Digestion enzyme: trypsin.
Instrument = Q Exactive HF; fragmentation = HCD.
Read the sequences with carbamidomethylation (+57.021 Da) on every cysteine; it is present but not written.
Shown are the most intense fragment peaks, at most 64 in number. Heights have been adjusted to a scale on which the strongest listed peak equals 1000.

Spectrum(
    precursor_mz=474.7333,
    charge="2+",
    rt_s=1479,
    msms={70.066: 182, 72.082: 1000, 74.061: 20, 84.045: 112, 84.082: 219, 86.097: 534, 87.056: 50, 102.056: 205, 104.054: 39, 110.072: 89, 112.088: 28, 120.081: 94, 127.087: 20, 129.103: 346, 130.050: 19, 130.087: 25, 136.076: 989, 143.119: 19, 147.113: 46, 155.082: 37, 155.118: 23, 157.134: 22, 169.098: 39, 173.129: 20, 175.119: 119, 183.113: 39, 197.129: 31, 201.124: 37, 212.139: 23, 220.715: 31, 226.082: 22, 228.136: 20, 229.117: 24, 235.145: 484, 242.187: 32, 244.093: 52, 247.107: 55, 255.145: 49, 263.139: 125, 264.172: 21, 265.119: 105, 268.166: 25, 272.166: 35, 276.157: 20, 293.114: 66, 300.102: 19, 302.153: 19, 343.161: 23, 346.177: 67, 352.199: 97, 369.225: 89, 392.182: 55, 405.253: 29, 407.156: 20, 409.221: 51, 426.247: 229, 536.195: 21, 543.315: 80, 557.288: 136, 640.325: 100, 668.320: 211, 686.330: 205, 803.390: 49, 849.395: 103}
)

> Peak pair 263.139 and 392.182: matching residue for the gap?
Spacing 129.043 -> threonine (T) with formylation, residue mass 129.043.

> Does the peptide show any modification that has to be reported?
Yes. Modification entry: formylation on T3.

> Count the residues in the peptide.
8 residues long.

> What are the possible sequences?
VYT[Formyl]MGPPR 90%

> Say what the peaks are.
70.066 P immonium | 72.082 V immonium | 104.054 M immonium | 112.088 R-NH3 immonium | 127.087 int(GP-CO) | 136.076 Y immonium | 155.082 int(GP) | 175.119 y1 | 235.145 a2 | 255.145 y2-NH3 | 263.139 b2 | 265.119 int(YT[Formyl]-CO) | 293.114 int(YT[Formyl]) | 352.199 y3-NH3 | 369.225 y3 | 392.182 b3 | 409.221 y4-NH3 | 426.247 y4 | 557.288 y5 | 668.320 y6-H2O | 686.330 y6 | 849.395 y7

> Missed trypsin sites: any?
The peptide contains none.

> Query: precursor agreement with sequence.
Against the calculated m/z of 474.7340, the error is -1.5 ppm.

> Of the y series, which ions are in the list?
y1, y3, y4, y5, y6 and y7.